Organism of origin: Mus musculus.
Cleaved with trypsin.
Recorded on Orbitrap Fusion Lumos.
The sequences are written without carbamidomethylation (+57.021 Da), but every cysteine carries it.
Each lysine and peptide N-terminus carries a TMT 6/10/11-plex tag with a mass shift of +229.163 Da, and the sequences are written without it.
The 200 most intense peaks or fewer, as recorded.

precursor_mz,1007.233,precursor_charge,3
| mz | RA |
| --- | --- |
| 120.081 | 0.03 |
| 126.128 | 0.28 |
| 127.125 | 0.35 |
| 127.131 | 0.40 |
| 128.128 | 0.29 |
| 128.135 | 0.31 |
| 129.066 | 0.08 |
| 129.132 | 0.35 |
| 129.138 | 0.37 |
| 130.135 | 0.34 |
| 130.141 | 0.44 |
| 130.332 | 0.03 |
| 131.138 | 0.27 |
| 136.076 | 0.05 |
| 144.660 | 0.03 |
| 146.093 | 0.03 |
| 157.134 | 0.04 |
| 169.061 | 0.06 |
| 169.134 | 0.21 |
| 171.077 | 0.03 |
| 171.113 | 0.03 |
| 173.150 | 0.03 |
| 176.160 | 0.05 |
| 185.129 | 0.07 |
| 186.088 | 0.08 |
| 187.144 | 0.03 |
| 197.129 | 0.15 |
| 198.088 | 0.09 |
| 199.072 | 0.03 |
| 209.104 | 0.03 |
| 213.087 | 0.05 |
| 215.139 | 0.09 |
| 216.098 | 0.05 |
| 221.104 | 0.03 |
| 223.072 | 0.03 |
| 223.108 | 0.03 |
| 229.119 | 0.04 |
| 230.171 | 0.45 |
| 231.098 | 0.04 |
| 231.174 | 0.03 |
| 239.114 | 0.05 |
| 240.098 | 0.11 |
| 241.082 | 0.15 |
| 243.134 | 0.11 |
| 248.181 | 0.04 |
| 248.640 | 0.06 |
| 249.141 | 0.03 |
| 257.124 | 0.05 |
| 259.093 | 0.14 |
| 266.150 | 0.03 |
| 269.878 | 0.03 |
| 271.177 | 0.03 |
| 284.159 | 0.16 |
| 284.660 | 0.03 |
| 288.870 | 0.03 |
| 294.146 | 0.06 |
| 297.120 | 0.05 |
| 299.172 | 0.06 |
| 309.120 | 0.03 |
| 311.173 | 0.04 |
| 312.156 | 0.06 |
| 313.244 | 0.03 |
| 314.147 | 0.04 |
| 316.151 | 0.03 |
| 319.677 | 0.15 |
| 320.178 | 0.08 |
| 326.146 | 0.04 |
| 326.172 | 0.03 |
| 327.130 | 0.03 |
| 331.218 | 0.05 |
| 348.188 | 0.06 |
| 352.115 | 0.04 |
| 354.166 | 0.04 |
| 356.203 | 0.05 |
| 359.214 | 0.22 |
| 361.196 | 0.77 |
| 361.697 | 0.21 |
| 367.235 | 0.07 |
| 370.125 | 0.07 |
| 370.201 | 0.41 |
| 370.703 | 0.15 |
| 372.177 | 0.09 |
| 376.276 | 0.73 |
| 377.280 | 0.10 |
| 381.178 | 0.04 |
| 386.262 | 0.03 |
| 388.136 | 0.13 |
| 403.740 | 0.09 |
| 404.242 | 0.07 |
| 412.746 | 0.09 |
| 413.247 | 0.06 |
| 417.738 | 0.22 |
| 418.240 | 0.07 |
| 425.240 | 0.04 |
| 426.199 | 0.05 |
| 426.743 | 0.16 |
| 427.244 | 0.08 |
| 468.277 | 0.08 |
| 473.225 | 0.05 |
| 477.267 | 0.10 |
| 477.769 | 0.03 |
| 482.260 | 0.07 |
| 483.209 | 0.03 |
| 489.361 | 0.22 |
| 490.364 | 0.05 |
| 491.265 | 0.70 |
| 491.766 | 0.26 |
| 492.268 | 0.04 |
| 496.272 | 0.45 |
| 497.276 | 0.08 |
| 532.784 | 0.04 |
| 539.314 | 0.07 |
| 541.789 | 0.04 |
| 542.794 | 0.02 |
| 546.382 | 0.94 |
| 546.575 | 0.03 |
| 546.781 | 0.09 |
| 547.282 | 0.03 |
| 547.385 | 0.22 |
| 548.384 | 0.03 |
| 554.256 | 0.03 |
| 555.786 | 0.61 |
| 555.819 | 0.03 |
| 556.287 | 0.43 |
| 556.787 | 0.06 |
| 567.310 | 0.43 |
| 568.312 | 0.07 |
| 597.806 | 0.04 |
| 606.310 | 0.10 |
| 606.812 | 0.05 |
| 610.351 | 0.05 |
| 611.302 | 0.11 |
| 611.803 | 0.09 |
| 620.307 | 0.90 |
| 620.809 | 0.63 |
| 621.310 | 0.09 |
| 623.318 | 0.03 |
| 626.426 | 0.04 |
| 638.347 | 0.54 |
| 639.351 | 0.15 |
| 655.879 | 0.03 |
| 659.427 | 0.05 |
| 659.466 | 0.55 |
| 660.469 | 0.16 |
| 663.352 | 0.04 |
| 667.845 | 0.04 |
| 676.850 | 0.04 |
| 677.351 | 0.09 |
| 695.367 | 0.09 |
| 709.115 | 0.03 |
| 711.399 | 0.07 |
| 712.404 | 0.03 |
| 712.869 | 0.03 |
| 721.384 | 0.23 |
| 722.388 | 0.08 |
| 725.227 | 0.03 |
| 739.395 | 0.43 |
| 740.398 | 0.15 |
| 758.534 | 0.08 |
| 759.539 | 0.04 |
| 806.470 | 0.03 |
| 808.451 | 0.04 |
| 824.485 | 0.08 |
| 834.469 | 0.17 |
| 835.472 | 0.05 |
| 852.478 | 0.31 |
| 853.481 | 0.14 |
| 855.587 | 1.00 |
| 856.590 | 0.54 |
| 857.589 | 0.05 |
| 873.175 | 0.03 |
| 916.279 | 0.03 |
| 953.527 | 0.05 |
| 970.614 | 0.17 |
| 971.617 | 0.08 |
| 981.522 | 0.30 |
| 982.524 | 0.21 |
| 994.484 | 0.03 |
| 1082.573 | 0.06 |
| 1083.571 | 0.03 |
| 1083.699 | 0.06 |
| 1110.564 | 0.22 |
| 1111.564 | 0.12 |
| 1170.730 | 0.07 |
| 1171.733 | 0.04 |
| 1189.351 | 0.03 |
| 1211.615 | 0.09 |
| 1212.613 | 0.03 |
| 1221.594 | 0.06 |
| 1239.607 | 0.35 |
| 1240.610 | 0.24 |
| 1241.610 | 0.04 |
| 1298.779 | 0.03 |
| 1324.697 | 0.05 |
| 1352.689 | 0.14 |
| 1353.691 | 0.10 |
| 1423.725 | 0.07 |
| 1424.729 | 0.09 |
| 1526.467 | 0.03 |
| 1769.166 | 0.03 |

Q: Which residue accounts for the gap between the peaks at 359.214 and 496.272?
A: The difference is 137.058, which corresponds to histidine (H), residue mass 137.059.

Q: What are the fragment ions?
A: 855.587 (y6); 546.382 (y3); 620.307 (b9^2); 361.196 (b5-H2O^2); 376.276 (y1); 491.265 (b7^2); 620.809 (b9^2 iso1); 555.786 (b8^2); 659.466 (y4); 638.347 (b4); 856.590 (y6 iso1); 230.171 (intact tag); 496.272 (b2); 130.141 (tag reporter); 556.287 (b8^2 iso1); 739.395 (b5); 567.310 (b3); 370.201 (b5^2); 127.131 (tag reporter); 129.138 (tag reporter); 127.125 (tag reporter); 129.132 (tag reporter); 1239.607 (b9); 130.135 (tag reporter); 128.135 (tag reporter); 852.478 (b6); 981.522 (b7); 128.128 (tag reporter); 126.128 (tag reporter); 131.138 (tag reporter); 491.766 (b7^2 iso1); 1240.610 (b9 iso1); 721.384 (b5-H2O); 489.361 (y2); 417.738 (b6-H2O^2); 359.214 (b1); 1110.564 (b8); 169.134 (int PV-CO); 361.697 (b5-H2O^2 iso1); 982.524 (b7 iso1); 834.469 (b6-H2O); 970.614 (y7); 660.469 (y4 iso1); 284.159 (b3^2); 426.743 (b6^2); 370.703 (b5^2 iso1); 740.398 (b5 iso1); 319.677 (b4^2); 241.082 (int EE-H2O); 197.129 (int PV); 639.351 (b4 iso1); 1352.689 (b10); 853.481 (b6 iso1); 259.093 (int EE); 388.136 (int EEE); 1111.564 (b8 iso1); 243.134 (int LE); 611.302 (b9-H2O^2); 377.280 (y1 iso1); 1353.691 (b10 iso1); 546.781 (b8-H2O^2); 215.139 (int TL); 198.088 (int QS-H2O); 621.310 (b9^2 iso2); 1424.729 (b11 iso1); 611.803 (b9-H2O^2 iso1); 372.177 (int LEE); 1211.615 (a9); 497.276 (b2 iso1); 186.088 (int GQ); 824.485 (a6); 468.277 (a2); 758.534 (y5); 971.617 (y7 iso1); 722.388 (b5-H2O iso1); 427.244 (b6^2 iso1); 320.178 (b4^2 iso1); 418.240 (b6-H2O^2 iso1); 711.399 (a5); 1423.725 (b11); 568.312 (b3 iso1); 370.125 (int EEE-H2O); 367.235 (int PVLG); 482.260 (b7-H2O^2); 539.314 (a3); 185.129 (int LA); 1170.730 (y9); 312.156 (int DPV); 248.640 (b2^2); 1221.594 (b9-H2O); 1082.573 (a8); 1083.699 (y8); 556.787 (b8^2 iso2); 299.172 (int LGQ); 473.225 (int TLEE); 213.087 (int DP); 257.124 (int QQ); 490.364 (y2 iso1); 953.527 (a7); 835.472 (b6-H2O iso1); 216.098 (int QS); 331.218 (a1); 857.589 (y6 iso2); 610.351 (a4); 1324.697 (a10); 676.850 (b10^2); 759.539 (y5 iso1); 354.166 (int LEE-H2O); 229.119 (int LD); 667.845 (b10-H2O^2); 231.098 (int EE-CO); 314.147 (int GQQ); 1171.733 (y9 iso1); 157.134 (int LA-CO); 425.240 (int LDPV); 1241.610 (b9 iso2); 492.268 (b7^2 iso2); 231.174 (intact tag iso1); 547.282 (b8-H2O^2 iso1); 284.660 (b3^2 iso1); 249.141 (b2^2 iso1); 326.172 (int LDP); 209.104 (int HA); 1298.779 (y10); 712.404 (a5 iso1); 171.113 (int LG); 1212.613 (a9 iso1); 1083.571 (a8 iso1); 187.144 (int TL-CO); 316.151 (int SLD)

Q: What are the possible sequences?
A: EHAATLEEELALGQQSLDPVLGLK
Certainty: secure

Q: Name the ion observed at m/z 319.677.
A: The identity of the m/z 319.677 peak is b4^2: the first 4 residues (EHAA), charge 2+.

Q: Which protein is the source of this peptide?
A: Protein O-linked-mannose beta-1,4-N-acetylglucosaminyltransferase 2 (Pomgnt2, Q8BW41), residues 27 to 50.

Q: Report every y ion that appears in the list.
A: y1, y2, y3, y4, y5, y6, y7, y8, y9 and y10.

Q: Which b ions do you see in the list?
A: b1, b2, b3, b4, b5, b6, b7, b8, b9, b10 and b11.